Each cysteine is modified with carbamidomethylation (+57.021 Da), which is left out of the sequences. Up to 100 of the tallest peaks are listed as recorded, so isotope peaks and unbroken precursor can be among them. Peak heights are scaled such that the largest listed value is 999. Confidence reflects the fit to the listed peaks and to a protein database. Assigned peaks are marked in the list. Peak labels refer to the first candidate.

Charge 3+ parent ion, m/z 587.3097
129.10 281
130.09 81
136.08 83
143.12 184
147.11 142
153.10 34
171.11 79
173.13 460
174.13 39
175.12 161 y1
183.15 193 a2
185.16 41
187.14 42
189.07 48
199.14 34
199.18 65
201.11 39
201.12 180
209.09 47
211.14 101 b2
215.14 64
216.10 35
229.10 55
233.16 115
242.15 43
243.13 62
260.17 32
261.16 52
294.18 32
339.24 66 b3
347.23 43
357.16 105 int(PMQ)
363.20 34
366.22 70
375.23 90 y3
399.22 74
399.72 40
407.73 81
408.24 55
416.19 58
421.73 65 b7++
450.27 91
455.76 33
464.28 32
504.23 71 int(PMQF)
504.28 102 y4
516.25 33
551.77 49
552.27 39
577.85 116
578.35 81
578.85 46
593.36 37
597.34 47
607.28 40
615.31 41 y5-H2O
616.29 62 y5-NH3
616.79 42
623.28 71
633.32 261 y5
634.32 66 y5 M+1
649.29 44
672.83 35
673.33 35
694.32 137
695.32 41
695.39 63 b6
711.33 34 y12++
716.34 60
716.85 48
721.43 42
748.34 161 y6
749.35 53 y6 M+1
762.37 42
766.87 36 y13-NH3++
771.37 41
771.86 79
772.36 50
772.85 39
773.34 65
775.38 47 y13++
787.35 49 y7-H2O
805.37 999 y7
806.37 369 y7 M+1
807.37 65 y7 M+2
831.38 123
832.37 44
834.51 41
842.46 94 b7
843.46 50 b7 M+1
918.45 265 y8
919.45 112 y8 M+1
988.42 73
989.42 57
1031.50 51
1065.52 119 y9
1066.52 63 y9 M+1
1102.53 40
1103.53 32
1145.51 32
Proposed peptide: PLKPMQFLGDEETVR
Reliability: very high, 99%
Alternative assignments: none
Mods: none; Monoisotopic mass: 1758.8975 Da; Matched intensity: 45%; Bond coverage: 10 of 14; Source protein: Phosphoglycerate mutase (LOC115596456, A0A671YQM0); Residues: 226-240; Taxon: Sparus aurata; Precursor neutral mass: 1758.907 Da; Residues the ladder does not order: P1-L2, P4-Q6, T13-V14

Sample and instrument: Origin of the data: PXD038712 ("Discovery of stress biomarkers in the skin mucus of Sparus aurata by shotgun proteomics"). Organism: Sparus aurata. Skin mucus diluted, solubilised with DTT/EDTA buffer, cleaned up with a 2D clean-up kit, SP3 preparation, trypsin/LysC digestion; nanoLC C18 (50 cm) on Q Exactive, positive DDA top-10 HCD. Experimental condition: material: skin mucus; treatment: hypoxia. Proteolysis was carried out with trypsin. Data acquired on Q Exactive.